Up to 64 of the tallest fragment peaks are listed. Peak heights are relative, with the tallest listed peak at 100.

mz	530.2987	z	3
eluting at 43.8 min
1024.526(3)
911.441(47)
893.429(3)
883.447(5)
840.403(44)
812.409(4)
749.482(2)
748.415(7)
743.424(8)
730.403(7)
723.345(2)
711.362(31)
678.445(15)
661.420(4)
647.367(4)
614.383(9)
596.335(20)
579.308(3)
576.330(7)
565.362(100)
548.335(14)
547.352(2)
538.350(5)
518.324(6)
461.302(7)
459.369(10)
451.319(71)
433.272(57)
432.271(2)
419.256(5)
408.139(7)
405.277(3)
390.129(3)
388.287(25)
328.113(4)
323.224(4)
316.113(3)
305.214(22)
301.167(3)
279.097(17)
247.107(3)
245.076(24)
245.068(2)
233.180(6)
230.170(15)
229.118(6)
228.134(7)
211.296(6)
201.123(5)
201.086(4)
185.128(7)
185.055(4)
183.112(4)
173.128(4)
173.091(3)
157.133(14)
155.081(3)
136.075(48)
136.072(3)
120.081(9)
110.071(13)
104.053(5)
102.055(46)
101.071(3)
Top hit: [TMTpro]-QYDEALNK[TMTpro], confident
Mods: a TMTpro tag on the N-terminus and a TMTpro tag on K8
Precursor mass error: -0.7 ppm
Protein's organism: Homo sapiens
Order not fixed by the main ion series: none
Assignments: 101.071 -> imm. Q, 102.055 -> imm. E, 136.075 -> imm. Y, 157.133 -> int(AL-28), 173.091 -> int(EA-28), 185.128 -> int(AL), 201.086 -> int(EA), 228.134 -> int(LN), 245.076 -> int(DE), 279.097 -> int(YD), 305.214 -> cleaved tag, 316.113 -> int(DEA), 390.129 -> int(YDE-18), 405.277 -> a1, 408.139 -> int(YDE), 433.272 -> b1, 451.319 -> y1, 547.352 -> y2-18, 548.335 -> y2-17, 565.362 -> y2, 579.308 -> b2-17, 596.335 -> b2, 661.420 -> y3-17, 678.445 -> y3, 711.362 -> b3, 749.482 -> y4, 812.409 -> a4, 840.403 -> b4, 883.447 -> a5, 893.429 -> b5-18, 911.441 -> b5, 1024.526 -> b6

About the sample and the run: Derived from Homo sapiens. Recorded for this sample: run type: fraction series; extract: whole proteome (no phospho-enrichment); tmt channels: vehicle (DMSO) or ALK inhibitor (AL1), monoculture or coculture with fibroblasts, 4 replicates each; fraction: 11. The digest was prepared with trypsin. The instrument was Q Exactive, and the fragmentation method was HCD.